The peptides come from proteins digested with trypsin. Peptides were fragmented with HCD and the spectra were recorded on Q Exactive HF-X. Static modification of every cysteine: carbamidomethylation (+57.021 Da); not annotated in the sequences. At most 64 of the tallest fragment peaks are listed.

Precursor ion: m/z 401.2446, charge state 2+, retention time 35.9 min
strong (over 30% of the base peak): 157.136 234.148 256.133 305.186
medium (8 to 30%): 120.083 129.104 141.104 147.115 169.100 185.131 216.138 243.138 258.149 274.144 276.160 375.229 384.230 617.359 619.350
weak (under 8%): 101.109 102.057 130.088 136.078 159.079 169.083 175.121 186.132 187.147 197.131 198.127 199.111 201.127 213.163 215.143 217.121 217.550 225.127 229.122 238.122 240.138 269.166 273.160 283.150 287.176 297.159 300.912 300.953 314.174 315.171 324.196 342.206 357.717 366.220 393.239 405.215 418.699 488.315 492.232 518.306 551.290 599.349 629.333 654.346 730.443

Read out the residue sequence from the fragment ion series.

Converting the precursor at m/z 401.2446 (2+) to neutral mass gives 800.475 Da.

We read the y series from the C-terminus, starting from water plus a proton (19.018):
y1 147.115: +128.097 = K
y2 276.160: +129.045 = E
y3 375.229: +99.069 = V
y4 488.315: +113.086 = L/I
y5 617.359: +129.044 = E
y6 730.443: +113.084 = L/I
From the last y ion up to MH+: 71.04 = A

b ladder (N-terminus first), start = proton (1.007):
b2 185.131: +184.124 = a gap that may be A + L/I (this step gives no order)
b3 314.174: +129.043 = E

The sequence assigned to this spectrum is AIEIVEK, and its computed mass is 800.464 Da. The ladders do not distinguish L from I.

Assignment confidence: 99%
Peaks accounted for: [(147.115, "y1"), (276.160, "y2"), (375.229, "y3"), (488.315, "y4"), (617.359, "y5"), (730.443, "y6"), (185.131, "b2"), (314.174, "b3"), (129.104, "y1-18"), (130.088, "y1-17"), (258.149, "y2-18"), (599.349, "y5-18"), (157.136, "a2"), (324.196, "int EIV-18"), (342.206, "int EIV"), (101.109, "immonium K"), (102.057, "immonium E")]